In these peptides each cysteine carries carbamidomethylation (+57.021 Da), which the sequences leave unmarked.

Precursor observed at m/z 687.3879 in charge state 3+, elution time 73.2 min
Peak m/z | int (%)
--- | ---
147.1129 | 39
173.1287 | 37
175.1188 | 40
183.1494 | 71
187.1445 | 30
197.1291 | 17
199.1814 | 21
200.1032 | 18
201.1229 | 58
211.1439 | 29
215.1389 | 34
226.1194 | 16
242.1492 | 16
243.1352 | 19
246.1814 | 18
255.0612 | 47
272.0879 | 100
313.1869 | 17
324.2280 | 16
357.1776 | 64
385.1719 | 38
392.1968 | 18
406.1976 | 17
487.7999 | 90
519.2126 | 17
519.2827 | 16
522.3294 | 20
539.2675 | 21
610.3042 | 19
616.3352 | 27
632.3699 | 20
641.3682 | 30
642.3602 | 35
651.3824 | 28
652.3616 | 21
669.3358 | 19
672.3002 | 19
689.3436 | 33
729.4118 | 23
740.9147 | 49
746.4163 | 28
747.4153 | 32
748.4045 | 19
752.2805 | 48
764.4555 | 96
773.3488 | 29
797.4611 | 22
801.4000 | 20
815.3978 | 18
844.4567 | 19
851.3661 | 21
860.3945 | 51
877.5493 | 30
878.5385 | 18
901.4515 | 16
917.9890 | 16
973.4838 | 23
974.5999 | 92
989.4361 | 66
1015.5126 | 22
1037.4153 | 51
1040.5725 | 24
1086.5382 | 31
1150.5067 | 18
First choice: LSITKQDDGGAPILEYIVK - moderate; else ISITKQDDGGAPILEYIVK - very weak
Measured neutral mass: 2059.142 Da
Peaks accounted for (top candidate): y6+ = 764.4555 | y8+ = 974.5999 | y8++ = 487.7999 | b2+ = 201.1229 | y1+ = 147.1129 | a2+ = 173.1287 | y6-NH3+ = 747.4153 | b11+ = 1086.5382 | y7+ = 877.5493 | y5+ = 651.3824 | PILEY internal = 616.3352 | b10+ = 1015.5126 | y4+ = 522.3294 | y2+ = 246.1814 | LEY internal = 406.1976 | ILEY internal = 519.2827 | b8+ = 901.4515 | PIL internal = 324.2280 | GAP internal = 226.1194

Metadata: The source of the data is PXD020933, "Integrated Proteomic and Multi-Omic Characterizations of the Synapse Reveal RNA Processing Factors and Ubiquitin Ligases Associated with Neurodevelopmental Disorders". Species listed for the study: Homo sapiens and Mus musculus. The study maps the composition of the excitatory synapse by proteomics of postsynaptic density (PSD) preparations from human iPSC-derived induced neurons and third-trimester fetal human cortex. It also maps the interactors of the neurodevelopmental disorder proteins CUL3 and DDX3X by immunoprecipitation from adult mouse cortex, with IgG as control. Sample conditions: strain: hiPSC-derived induced neurons; material: induced neurons; time: 3 weeks; extract: postsynaptic density fraction. Digestion of the proteins employed trypsin. Acquired on Q Exactive with HCD.